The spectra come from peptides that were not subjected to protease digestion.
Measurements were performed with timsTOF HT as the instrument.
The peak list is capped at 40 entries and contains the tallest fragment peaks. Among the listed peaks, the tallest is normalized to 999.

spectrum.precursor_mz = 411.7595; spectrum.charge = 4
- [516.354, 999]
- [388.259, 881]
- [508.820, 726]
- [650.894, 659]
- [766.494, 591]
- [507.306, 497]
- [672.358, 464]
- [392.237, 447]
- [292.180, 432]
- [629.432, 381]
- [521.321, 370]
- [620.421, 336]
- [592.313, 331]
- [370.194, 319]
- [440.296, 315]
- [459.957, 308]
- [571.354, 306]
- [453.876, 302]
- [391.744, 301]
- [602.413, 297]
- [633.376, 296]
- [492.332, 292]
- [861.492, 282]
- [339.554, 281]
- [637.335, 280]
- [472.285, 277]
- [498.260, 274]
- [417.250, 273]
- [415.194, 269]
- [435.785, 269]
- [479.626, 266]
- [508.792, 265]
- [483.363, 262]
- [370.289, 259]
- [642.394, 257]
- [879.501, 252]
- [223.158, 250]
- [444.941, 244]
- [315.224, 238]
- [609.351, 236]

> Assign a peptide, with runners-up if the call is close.
KSKNGIHLHLKKLQ (0.99)

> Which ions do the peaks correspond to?
516.354 (y4), 388.259 (y3), 508.820 (y8 2+), 650.894 (y11 2+), 766.494 (y6), 629.432 (y5), 440.296 (y7 2+), 492.332 (internal-LHLK), 861.492 (b8-NH3), 339.554 (y8 3+), 498.260 (b5-NH3), 642.394 (y11-NH3 2+), 315.224 (y5 2+)

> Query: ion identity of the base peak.
m/z 516.354 is labelled y4, which refers to the last 4 residues (KKLQ), charge 1+.